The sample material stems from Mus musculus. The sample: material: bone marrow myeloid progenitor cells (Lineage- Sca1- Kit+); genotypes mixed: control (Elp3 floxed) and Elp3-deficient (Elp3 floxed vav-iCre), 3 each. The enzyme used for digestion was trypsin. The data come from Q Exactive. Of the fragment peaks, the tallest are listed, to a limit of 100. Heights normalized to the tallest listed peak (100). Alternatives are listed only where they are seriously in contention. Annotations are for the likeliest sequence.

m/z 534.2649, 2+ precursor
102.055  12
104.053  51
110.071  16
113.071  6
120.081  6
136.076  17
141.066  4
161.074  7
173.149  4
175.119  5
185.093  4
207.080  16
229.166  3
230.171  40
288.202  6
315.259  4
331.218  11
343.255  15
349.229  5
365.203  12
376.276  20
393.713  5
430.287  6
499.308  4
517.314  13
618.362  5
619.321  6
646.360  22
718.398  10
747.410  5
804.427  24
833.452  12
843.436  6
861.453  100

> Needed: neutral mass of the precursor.
Result 1066.515 Da; calc: (m/z − 1.00728) × 2.

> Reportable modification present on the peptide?
Yes (a TMT 6/10/11-plex tag on the N-terminus).

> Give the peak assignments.
102.055: immonium E, 104.053: immonium M, 207.080: y2, 230.171: cleaved tag, 315.259: a1, 343.255: b1, 430.287: b2, 499.308: b3-18, 517.314: b3, 618.362: a4, 646.360: b4, 747.410: b5, 804.427: b6, 833.452: a7, 843.436: b7-18, 861.453: b7

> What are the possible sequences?
[TMT6plex]-LSSETGGMG
Est. probability: 0.99
Other contenders: none

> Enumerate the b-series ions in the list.
b1, b2, b3, b4, b5, b6 and b7.